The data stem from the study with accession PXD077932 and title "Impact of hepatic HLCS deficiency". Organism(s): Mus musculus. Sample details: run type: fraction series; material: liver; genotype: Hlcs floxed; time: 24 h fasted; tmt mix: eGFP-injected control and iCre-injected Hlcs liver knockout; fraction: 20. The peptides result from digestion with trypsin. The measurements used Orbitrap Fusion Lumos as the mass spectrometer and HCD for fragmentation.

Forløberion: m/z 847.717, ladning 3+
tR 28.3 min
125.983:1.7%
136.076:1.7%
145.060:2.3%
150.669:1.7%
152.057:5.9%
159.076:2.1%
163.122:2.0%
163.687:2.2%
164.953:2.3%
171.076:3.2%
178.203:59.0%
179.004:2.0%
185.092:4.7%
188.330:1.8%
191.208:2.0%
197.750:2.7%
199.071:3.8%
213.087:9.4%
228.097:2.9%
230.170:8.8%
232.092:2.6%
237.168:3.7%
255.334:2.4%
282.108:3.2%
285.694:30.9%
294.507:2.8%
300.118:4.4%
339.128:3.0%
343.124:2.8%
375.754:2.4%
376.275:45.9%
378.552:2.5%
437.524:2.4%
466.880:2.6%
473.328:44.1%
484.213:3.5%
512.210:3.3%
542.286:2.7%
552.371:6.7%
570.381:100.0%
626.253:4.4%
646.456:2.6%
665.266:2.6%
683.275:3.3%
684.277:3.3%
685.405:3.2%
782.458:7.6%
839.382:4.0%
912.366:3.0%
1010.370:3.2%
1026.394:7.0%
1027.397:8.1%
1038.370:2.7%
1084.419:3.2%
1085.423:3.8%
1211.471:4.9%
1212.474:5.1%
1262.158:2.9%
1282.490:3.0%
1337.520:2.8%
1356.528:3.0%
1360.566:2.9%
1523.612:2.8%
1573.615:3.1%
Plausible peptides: {"TGSEHNGPMDGQSGSETSPDPPK(+229.16)": 0.99}
Calculated mass: 2540.1288 Da | Explained intensity: 67% | Backbone bonds with an ion: 11 of 22 | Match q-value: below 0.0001 | Source protein: Heat shock 70 kDa protein 4L (Hspa4l, P48722) | Order taken from the database: T1-G2, S3-H5, P8-D10, G11-Q12, S13-S18
Fragment assignments: 145.060 -> internal-GS, 159.076 -> b2, 185.092 -> internal-SP, 213.087 -> internal-PD, 228.097 -> b3-H2O, 230.170 -> cleaved tag, 232.092 -> internal-SGS, 237.168 -> y2²⁺, 282.108 -> internal-SPD-H2O, 285.694 -> y3²⁺, 300.118 -> internal-SPD, 376.275 -> y1, 473.328 -> y2, 484.213 -> a5, 512.210 -> b5, 552.371 -> y3-H2O, 570.381 -> y3, 626.253 -> b6, 665.266 -> b7-H2O, 683.275 -> b7, 685.405 -> y4, 782.458 -> y5, 1026.394 -> b10, 1027.397 -> b10 iso1, 1211.471 -> b12, 1212.474 -> b12 iso1, 1337.520 -> b14-H2O